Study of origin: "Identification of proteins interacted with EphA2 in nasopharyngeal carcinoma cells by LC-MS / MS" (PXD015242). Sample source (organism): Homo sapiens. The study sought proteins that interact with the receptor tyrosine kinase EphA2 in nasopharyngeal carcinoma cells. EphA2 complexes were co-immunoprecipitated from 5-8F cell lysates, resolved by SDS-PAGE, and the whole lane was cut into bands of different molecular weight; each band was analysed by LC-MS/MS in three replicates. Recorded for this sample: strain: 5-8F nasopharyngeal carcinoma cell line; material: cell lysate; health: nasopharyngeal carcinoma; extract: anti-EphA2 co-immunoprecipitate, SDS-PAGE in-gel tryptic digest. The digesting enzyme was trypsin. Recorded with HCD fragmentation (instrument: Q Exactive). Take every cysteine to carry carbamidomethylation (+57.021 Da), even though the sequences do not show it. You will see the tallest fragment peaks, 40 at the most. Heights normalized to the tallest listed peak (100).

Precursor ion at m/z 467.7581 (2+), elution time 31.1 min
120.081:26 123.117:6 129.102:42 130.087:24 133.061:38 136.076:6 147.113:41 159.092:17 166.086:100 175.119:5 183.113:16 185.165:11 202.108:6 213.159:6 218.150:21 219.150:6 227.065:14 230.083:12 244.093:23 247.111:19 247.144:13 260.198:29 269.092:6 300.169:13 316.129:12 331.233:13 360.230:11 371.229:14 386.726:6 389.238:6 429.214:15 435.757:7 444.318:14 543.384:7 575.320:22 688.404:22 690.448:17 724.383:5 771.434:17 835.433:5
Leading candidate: VM[Oxidation]IWELK, probability 0.99
PTMs: oxidation on M2 | Molecular formula: C44H71N9O11S | Precursor mass error: +2.4 ppm | Protein: WD repeat-containing protein 11 (WDR11, Q9BZH6) | Taxon: Homo sapiens
Fragment ions: 147.113 y1, 260.198 y2, 389.238 y3, 575.320 y4, 688.404 y5, 835.433 y6, 247.111 b2, 129.102 y1-H2O, 130.087 y1-NH3, 371.229 y3-H2O, 771.434 y6-CH4SO, 183.113 b2-CH4SO, 435.757 p-CH4SO 2+, 429.214 IWE internal, 159.092 immonium W